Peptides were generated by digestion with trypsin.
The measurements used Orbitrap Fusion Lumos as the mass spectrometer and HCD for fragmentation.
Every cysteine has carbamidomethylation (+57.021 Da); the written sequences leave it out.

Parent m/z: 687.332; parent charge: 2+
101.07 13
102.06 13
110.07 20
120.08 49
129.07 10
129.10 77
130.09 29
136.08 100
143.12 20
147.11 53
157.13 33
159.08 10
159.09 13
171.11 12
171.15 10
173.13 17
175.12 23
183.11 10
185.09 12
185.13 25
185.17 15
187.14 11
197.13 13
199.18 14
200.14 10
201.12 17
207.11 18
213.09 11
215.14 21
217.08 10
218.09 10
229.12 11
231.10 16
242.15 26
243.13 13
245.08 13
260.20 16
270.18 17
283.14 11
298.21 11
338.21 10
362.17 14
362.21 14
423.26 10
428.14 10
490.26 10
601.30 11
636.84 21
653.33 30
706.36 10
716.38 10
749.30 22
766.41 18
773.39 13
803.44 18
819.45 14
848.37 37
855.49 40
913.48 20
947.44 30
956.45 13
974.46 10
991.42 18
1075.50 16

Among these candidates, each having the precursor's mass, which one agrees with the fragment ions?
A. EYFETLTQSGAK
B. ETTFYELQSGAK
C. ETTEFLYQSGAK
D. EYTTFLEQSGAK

C

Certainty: 0.99
Identified fragments: [(101.07, "Q immonium"), (102.06, "a1"), (120.08, "F immonium"), (129.10, "y1-H2O"), (130.09, "y1-NH3"), (136.08, "Y immonium"), (147.11, "y1"), (200.14, "y2-H2O"), (201.12, "y2-NH3"), (213.09, "b2-H2O"), (231.10, "b2"), (362.21, "y4"), (490.26, "y5"), (653.33, "y6"), (766.41, "y7"), (913.48, "y8")]